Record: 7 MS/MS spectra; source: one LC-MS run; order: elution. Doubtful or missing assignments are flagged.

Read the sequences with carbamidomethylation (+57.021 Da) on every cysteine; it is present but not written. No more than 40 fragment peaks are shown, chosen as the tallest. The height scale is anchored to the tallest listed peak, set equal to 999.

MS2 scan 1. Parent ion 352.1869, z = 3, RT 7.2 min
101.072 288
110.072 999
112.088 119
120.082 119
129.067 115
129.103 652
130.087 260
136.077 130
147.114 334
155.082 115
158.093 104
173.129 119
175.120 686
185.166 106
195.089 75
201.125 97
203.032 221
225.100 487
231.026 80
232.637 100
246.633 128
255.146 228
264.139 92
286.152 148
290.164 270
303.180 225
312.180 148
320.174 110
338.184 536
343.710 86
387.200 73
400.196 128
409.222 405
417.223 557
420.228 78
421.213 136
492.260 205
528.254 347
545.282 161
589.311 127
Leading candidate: HSLATQNQR
Estimated confidence: high, 99%
Mass error: +6.9 ppm; Matched intensity: 62%; Bond coverage: 7 of 8
Fragment annotation: {"imm(Q)": 101.072, "imm(H)": 110.072, "imm(R-NH3)": 112.088, "y1-NH3": 158.093, "int SL-CO": 173.129, "y1": 175.120, "int SL": 201.125, "b2": 225.100, "b5-H2O++": 246.633, "y2-NH3": 286.152, "y2": 303.180, "b3-H2O": 320.174, "b3": 338.184, "y3-NH3": 400.196, "b4": 409.222, "y3": 417.223, "b5-H2O": 492.260, "y4-NH3": 528.254, "y4": 545.282}

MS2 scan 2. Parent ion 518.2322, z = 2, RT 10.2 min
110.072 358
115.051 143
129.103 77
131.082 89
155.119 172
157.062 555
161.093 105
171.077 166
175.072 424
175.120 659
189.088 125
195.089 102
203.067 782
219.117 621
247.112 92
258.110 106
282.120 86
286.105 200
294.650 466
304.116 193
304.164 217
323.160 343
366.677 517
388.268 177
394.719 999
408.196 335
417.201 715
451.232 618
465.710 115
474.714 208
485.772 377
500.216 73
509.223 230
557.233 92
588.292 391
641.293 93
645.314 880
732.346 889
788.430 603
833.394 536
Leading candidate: SDTSGHFER
Estimated confidence: low, 50%
Not ruled out: SDTSGHFQ[Deamidated]R (very low, 35%)
More than one peptide fits the precursor and some of the fragments.
Fragment annotation (top candidate): {"imm(H)": 110.072, "int TS-CO": 161.093, "int TS-H2O": 171.077, "a2": 175.072, "y1": 175.120, "int TS": 189.088, "int GH": 195.089, "b2": 203.067, "int SGH": 282.120, "b3-H2O": 286.105, "y4++": 294.650, "b3": 304.116, "y2": 304.164, "y5++": 323.160, "y6++": 366.677, "y7-H2O++": 408.196, "y7++": 417.201, "y3": 451.232, "y8-H2O++": 465.710, "y8++": 474.714, "parent-H2O++": 509.223, "y4": 588.292, "y5": 645.314, "y6": 732.346, "y7": 833.394}

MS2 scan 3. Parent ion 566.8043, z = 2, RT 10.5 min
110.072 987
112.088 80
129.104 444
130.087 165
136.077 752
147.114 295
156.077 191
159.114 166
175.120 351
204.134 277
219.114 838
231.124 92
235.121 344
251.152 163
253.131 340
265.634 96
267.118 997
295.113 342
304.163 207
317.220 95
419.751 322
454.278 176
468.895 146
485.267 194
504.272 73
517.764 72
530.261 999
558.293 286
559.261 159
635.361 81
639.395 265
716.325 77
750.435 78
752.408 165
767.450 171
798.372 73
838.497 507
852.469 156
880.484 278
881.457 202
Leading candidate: YMAQGKHIGK
Estimated confidence: high, 99%
Mass error: +7.2 ppm; Matched intensity: 56%; Bond coverage: 8 of 9
Fragment annotation: {"imm(H)": 110.072, "y1-H2O": 129.104, "y1-NH3": 130.087, "imm(Y)": 136.077, "y1": 147.114, "y2": 204.134, "int HI": 251.152, "a2": 267.118, "b2": 295.113, "y3": 317.220, "y8++": 419.751, "y4": 454.278, "y9++": 485.267, "parent-NH3++": 558.293, "y6": 639.395, "y7-NH3": 750.435, "y7": 767.450, "b7-H2O": 798.372, "y8": 838.497}

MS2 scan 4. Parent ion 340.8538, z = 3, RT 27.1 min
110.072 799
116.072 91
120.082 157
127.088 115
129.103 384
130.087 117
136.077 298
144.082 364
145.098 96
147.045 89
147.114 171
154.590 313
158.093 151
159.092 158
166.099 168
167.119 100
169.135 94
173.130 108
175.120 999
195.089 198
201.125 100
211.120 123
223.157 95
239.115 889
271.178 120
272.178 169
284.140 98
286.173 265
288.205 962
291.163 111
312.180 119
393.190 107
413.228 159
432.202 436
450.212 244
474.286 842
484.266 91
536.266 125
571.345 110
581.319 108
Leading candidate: HTPGGPWIR
Estimated confidence: high, 99%
Mass error: +9.3 ppm; Matched intensity: 62%; Bond coverage: 6 of 8
Fragment annotation: {"imm(H)": 110.072, "y1-NH3": 158.093, "imm(W)": 159.092, "y1": 175.120, "a2": 211.120, "b2": 239.115, "y2-NH3": 271.178, "int PW": 284.140, "y4++": 286.173, "y2": 288.205, "b4": 393.190, "b5-H2O": 432.202, "b5": 450.212, "y3": 474.286, "y4": 571.345}

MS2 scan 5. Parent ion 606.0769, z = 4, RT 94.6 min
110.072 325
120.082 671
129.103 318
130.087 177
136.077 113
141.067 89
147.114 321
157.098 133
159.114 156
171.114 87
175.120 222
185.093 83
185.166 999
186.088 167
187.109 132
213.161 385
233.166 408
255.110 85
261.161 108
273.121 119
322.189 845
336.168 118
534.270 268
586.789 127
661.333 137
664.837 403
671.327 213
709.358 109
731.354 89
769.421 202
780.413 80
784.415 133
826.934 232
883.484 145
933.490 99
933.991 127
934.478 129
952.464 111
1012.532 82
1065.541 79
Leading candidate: IVANSANVN[Deamidated]GRENVVVIHPDFR
Estimated confidence: low, 55%
Not ruled out: IVANSANVNGREN[Deamidated]VVVIHPDFR (very low, 25%); IVANSAN[Deamidated]VNGRENVVVIHPDFR (very low, 5%)
The site of the modification is ambiguous.
Fragment annotation (top candidate): {"imm(H)": 110.072, "imm(F)": 120.082, "int VA": 171.114, "y1": 175.120, "a2": 185.166, "int AN": 186.088, "b2": 213.161, "int ANS-H2O": 255.110, "int ANS": 273.121, "y2": 322.189, "y5++": 336.168, "y4": 534.270, "y5": 671.327, "b8": 769.421, "y6": 784.415, "y14++": 826.934, "y7": 883.484, "y16++": 933.490, "y16++ 13C": 933.991, "y18++": 1012.532}

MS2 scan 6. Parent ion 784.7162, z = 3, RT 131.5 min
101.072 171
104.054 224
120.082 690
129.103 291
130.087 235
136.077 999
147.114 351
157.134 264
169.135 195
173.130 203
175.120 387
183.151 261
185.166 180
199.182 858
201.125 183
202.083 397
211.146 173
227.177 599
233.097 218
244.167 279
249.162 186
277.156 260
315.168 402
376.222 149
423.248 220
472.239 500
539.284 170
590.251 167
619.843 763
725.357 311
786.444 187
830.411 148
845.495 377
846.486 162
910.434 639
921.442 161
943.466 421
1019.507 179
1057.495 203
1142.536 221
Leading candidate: IIMTSSASGIYGNFGQAN[Deamidated]YSAAK
Estimated confidence: fairly high, 85%
Mass error: +7.0 ppm; Matched intensity: 53%; Bond coverage: 7 of 22
Fragment annotation: {"imm(Q)": 101.072, "imm(M)": 104.054, "imm(F)": 120.082, "y1-H2O": 129.103, "y1-NH3": 130.087, "imm(Y)": 136.077, "y1": 147.114, "a2": 199.182, "y2-NH3": 201.125, "b2": 227.177, "int MT": 233.097, "int IY-CO": 249.162, "int IY": 277.156, "y4": 376.222, "y5": 539.284, "y7": 725.357, "b9-H2O": 830.411, "y9": 910.434, "y10": 1057.495}

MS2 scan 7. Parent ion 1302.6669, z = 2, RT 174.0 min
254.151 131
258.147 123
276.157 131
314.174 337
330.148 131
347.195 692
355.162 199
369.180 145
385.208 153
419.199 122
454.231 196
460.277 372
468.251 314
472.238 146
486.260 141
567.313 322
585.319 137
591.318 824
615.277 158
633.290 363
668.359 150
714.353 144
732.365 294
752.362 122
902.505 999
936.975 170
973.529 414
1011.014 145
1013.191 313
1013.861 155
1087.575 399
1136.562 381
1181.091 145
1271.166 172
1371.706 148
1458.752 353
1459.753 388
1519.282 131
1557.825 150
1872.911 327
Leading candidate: VVDASIM[Oxidation]PSMVSGNLNAPTIMIAEK
Estimated confidence: high, 99%
Mass error: +7.0 ppm; Matched intensity: 66%; Bond coverage: 15 of 24
Fragment annotation: {"y2-H2O": 258.147, "y2": 276.157, "b3": 314.174, "y3": 347.195, "b4": 385.208, "b5-H2O": 454.231, "y4": 460.277, "b5": 472.238, "b6-H2O": 567.313, "b6": 585.319, "y5": 591.318, "b7-CH4SO": 668.359, "b7-H2O": 714.353, "b7": 732.365, "y8": 902.505, "y18++": 936.975, "y9": 973.529, "y10": 1087.575, "y13": 1371.706, "y14": 1458.752, "y14 13C": 1459.753, "y15": 1557.825}

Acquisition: The sample derives from Homo sapiens. Protein cleavage by trypsin. Frag. method: HCD.